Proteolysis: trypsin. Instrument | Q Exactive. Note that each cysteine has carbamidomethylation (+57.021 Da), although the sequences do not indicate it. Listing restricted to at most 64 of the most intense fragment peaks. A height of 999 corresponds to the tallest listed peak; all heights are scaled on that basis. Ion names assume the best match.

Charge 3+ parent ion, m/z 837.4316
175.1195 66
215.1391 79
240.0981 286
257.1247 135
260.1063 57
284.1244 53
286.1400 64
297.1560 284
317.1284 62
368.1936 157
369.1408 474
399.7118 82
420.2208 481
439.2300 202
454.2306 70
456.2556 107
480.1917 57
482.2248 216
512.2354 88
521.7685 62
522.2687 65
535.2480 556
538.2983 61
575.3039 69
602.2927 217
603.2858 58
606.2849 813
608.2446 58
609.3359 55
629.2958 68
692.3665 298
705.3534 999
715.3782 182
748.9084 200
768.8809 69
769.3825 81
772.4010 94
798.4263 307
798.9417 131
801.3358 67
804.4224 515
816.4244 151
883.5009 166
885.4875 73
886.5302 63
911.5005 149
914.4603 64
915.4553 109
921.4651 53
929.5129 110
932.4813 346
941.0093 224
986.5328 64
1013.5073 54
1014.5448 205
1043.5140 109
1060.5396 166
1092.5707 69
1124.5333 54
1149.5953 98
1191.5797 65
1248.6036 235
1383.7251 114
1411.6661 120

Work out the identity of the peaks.
- y1 +R, 175.1195
- y4 +GTS, 420.2208
- y5 +N(+0.98), 535.2480
- y6 +A, 606.2849
- y7 +V, 705.3534
- y8 +V, 804.4224
- y9 +Q, 932.4813
- y10 +Q, 1060.5396
- y11 +M, 1191.5797
- y12 +G, 1248.6036
- y13 +Y, 1411.6661
- b6, 538.2983
- b7 +A, 609.3359
- b8 +Y, 772.4010
- b9 +L, 885.4875
- b10 +T, 986.5328
- y9-NH3, 915.4553
- y10-NH3, 1043.5140
- y10-H2O++, 521.7685
- y19-H2O++, 1013.5073
- LT internal, 215.1391
- QQ internal, 257.1247
- MQ internal, 260.1063
- VAN(+0.98) internal, 286.1400
- PAQ internal, 297.1560
- GMQ internal, 317.1284
- PAQA internal, 368.1936
- PAQAA internal, 439.2300
- YGMQ internal, 480.1917
- PAQAAY internal, 602.2927
- y10-H2O++ iso1, 522.2687
- PAQAAY internal iso1, 603.2858

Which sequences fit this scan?
#1 AVPAQAAYLTLYGMQQVVAN(+0.98)GTSR 99%